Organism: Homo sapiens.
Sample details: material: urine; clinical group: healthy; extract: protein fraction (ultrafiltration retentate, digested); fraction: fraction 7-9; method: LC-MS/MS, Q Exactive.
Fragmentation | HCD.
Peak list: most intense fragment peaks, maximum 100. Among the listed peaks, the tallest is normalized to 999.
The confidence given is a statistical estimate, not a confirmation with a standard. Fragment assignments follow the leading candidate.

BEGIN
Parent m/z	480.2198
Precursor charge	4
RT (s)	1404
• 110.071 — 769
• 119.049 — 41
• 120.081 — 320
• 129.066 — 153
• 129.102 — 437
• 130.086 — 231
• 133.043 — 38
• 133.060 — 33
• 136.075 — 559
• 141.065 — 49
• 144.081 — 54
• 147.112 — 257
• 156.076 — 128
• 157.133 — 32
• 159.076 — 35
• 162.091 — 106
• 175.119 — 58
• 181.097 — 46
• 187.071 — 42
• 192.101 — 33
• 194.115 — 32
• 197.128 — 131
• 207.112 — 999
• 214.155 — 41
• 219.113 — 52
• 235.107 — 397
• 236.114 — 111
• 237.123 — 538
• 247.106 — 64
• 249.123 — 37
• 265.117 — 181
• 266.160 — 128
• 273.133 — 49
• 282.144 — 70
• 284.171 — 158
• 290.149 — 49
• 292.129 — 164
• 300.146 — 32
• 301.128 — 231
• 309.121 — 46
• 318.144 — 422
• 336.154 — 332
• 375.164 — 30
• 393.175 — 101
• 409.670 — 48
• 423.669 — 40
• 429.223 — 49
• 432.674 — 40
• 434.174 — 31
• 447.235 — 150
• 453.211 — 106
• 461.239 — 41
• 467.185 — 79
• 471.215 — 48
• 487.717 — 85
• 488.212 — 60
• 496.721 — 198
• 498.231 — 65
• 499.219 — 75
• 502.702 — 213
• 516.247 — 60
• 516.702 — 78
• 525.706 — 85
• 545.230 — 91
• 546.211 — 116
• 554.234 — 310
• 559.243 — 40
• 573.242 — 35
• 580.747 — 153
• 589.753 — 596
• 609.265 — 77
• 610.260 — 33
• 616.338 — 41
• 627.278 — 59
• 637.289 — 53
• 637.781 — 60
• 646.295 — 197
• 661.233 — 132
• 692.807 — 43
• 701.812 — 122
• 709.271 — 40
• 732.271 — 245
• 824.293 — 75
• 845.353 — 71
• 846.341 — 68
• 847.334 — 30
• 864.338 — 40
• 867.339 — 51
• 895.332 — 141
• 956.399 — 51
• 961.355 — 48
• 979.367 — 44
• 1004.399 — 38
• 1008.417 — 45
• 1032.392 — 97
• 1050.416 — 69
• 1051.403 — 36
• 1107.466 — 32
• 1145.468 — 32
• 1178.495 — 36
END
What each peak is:
147.112  y1 +K
284.171  y2 +H
447.235  y3 +Y
496.721  y7²⁺
1107.466  y8 +D
554.234  y8²⁺
1178.495  y9 +A
589.753  y9²⁺
646.295  y10²⁺ +I
235.107  b2 +SF
336.154  b3 +T
499.219  b4 +Y
627.278  b5 +Q
129.102  y1-H2O
130.086  y1-NH3
266.160  y2-H2O
429.223  y3-H2O
545.230  y4-NH3
487.717  y7-H2O²⁺
488.212  y7-NH3²⁺
580.747  y9-H2O²⁺
637.289  y10-H2O²⁺
637.781  y10-NH3²⁺
701.812  y11-NH3²⁺
318.144  b3-H2O
609.265  b5-H2O
207.112  a2
159.076  internal AD-CO
187.071  internal AD
237.123  internal TY-CO
247.106  internal TY-H2O
249.123  internal FT
265.117  internal TY
273.133  internal YH-CO
292.129  internal YQ
301.128  internal YH
375.164  internal TYQ-H2O
393.175  internal TYQ
546.211  internal DC(cam)NR
110.071  imm(H)
120.081  imm(F)
133.043  imm(C(cam))
136.075  imm(Y)
Sequence: SFTYQIADC(cam)NRDYHK
Confidence: confident
Mods: carbamidomethylation on C9 | Formula: C83H120N24O27S | Calculated monoisotopic mass: 1916.8475 Da | Protein: Cubilin (CUBN, O60494) | Position in protein: 3387-3401 | Species: Homo sapiens | Measured neutral mass: 1916.850 Da | Order taken from the database: S1-F2, C9-D12